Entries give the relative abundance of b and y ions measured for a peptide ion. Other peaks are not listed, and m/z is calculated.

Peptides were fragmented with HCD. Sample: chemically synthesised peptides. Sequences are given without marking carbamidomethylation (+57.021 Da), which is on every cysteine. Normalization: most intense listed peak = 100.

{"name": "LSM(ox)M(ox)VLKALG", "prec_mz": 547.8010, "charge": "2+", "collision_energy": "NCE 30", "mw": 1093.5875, "mz": [189.123, 201.123, 260.160, 348.159, 388.255, 418.224, 447.743, 453.743, 491.259, 495.194, 501.340, 510.285, 594.263, 600.408, 707.347, 747.443, 835.442, 894.479, 906.479, 981.511], "rel": [48, 30, 10, 12, 46, 22, 54, 100, 37, 16, 37, 15, 46, 21, 51, 36, 13, 17, 92, 22], "assignment": ["y2", "b2", "y3", "b3", "y4", "b7++", "y8++", "b8++", "y9++", "b4", "y5", "b9++", "b5", "y6", "b6", "y7", "b7", "y8", "b8", "y9"]}

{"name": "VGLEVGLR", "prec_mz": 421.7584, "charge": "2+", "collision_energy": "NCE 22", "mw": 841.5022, "mz": [157.097, 175.119, 270.181, 288.203, 343.713, 345.224, 372.224, 399.224, 444.293, 498.292, 555.314, 573.336, 686.420, 743.441], "rel": [16, 3, 15, 2, 30, 36, 3, 19, 54, 6, 3, 72, 34, 100], "assignment": ["b2", "y1", "b3", "y2", "y6++", "y3", "y7++", "b4", "y4", "b5", "b6", "y5", "y6", "y7"]}

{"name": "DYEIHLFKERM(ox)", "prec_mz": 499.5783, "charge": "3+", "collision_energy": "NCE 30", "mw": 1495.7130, "mz": [279.098, 322.154, 363.684, 408.140, 420.226, 451.197, 488.755, 545.297, 579.292, 609.819, 691.350, 726.360, 771.367, 839.444, 976.503], "rel": [16, 3, 4, 5, 6, 9, 55, 41, 13, 100, 8, 22, 2, 17, 2], "assignment": ["b2", "y2", "y5++", "b3", "y6++", "y3", "y7++", "y8++", "y4", "y9++", "y10++", "y5", "b6", "y6", "y7"]}

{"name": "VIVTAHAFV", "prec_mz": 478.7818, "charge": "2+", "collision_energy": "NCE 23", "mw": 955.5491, "mz": [118.086, 213.160, 265.155, 312.228, 346.708, 372.706, 420.242, 429.248, 473.251, 544.288, 645.336, 692.409, 744.404, 839.477, 857.488], "rel": [4, 49, 2, 5, 1, 4, 2, 2, 4, 5, 23, 3, 100, 5, 9], "assignment": ["y1", "b2", "y2", "b3", "b7++", "y7++", "b8++", "y8++", "y4", "y5", "y6", "b7", "y7", "b8", "y8"]}

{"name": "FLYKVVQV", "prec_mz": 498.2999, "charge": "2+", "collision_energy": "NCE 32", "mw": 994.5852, "mz": [118.086, 246.145, 261.160, 345.213, 424.223, 444.282, 552.318, 572.377, 651.386, 735.440, 750.455, 848.524, 878.513], "rel": [44, 25, 72, 14, 13, 4, 16, 20, 53, 100, 36, 16, 10], "assignment": ["y1", "y2", "b2", "y3", "b3", "y4", "b4", "y5", "b5", "y6", "b6", "y7", "b7"]}

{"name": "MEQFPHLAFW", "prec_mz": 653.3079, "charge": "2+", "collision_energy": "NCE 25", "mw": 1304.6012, "mz": [205.097, 261.090, 352.166, 385.668, 389.149, 423.203, 442.210, 477.729, 523.266, 536.217, 536.287, 551.263, 587.788, 633.270, 673.346, 770.398, 883.413, 917.467, 954.450, 1045.525, 1101.519, 1174.568], "rel": [99, 92, 75, 2, 79, 5, 5, 22, 22, 23, 3, 17, 8, 2, 18, 100, 18, 73, 74, 67, 83, 28], "assignment": ["y1", "b2", "y2", "b6++", "b3", "y3", "b7++", "b8++", "y8++", "b4", "y4", "b9++", "y9++", "b5", "y5", "y6", "b7", "y7", "b8", "y8", "b9", "y9"]}

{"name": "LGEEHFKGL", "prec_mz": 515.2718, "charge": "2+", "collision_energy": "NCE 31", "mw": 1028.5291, "mz": [132.102, 171.113, 189.123, 300.155, 317.218, 365.698, 421.214, 429.198, 430.219, 449.725, 458.730, 464.287, 566.257, 601.346, 713.325, 730.388, 841.420, 898.442, 916.452], "rel": [44, 35, 24, 16, 18, 5, 32, 6, 17, 26, 100, 19, 18, 23, 15, 11, 16, 10, 46], "assignment": ["y1", "b2", "y2", "b3", "y3", "y6++", "b7++", "b4", "y7++", "b8++", "y8++", "y4", "b5", "y5", "b6", "y6", "b7", "b8", "y8"]}

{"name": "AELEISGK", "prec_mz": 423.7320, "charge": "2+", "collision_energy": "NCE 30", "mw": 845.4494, "mz": [147.113, 201.087, 204.134, 291.166, 314.171, 323.692, 404.250, 533.293, 646.377, 775.420], "rel": [11, 54, 16, 51, 5, 4, 37, 38, 100, 13], "assignment": ["y1", "b2", "y2", "y3", "b3", "y6++", "y4", "y5", "y6", "y7"]}